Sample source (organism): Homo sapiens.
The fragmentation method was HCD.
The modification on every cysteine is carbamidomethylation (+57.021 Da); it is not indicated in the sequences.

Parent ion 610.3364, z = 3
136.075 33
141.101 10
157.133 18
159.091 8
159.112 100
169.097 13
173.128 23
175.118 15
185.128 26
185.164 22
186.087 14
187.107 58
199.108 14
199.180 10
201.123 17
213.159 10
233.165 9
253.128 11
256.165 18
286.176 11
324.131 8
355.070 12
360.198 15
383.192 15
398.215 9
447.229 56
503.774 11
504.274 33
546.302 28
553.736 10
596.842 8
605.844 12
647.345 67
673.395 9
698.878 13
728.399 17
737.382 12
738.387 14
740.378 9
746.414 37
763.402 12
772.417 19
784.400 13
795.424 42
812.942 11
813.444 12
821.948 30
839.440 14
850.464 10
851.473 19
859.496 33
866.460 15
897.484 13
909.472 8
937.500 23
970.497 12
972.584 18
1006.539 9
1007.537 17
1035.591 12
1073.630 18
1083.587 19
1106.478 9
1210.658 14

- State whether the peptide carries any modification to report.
  No, none to report.

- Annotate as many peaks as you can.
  {"y1": 175.12, "y3": 360.20, "y4": 447.23, "y5": 546.30, "y6": 647.35, "y7": 746.41, "y8": 859.50, "y9": 972.58, "y10": 1073.63, "y11++": 605.84, "y13++": 698.88, "y14++": 772.42, "y15++": 821.95, "b2": 187.11, "b3": 286.18, "b9": 970.50, "b10": 1083.59, "y7-H2O": 728.40, "y11-H2O++": 596.84, "y14-H2O++": 763.40, "y15-H2O++": 812.94, "b2-H2O": 169.10, "a2": 159.11, "VT-CO internal": 173.13, "LV-CO internal": 185.16, "GQ internal": 186.09, "VT internal": 201.12, "LV internal": 213.16, "GEH internal": 324.13, "y15-H2O++ isotope": 813.44}

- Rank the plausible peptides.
  SVVFGEHTLLVTVSGQR
Reliability: confident

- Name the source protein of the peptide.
  Ragulator complex protein LAMTOR4 (LAMTOR4, Q0VGL1), residues 67 to 83.